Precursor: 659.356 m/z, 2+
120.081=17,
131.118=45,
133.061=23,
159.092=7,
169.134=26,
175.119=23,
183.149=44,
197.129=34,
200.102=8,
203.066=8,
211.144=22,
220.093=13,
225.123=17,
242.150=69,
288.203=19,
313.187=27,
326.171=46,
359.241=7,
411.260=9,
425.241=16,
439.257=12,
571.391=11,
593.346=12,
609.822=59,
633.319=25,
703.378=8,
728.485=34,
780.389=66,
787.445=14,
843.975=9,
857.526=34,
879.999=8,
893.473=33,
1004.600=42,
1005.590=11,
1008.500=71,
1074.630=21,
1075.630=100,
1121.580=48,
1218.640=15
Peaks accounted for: 175.119 y1 +R; 288.203 y2 +I; 633.319 y5 +SEE; 780.389 y6 +F; 893.473 y7 +I; 1008.500 y8 +D; 1121.580 y9 +L; 1218.640 y10 +P; 609.822 y10^2+; 197.129 b2 +VP; 425.241 b4 +LD; 169.134 a2; 183.149 PL-CO internal; 211.144 PL internal; 326.171 PLD internal; 439.257 PLDI internal; 120.081 immonium F
Call: VPLDIFSEEIR
Reliability: 50%
Not ruled out: VPIDIFSEEIR [50%]

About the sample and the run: Source species: Mus musculus. The sample: material: brain. Digested with trypsin. The instrument used was Q Exactive.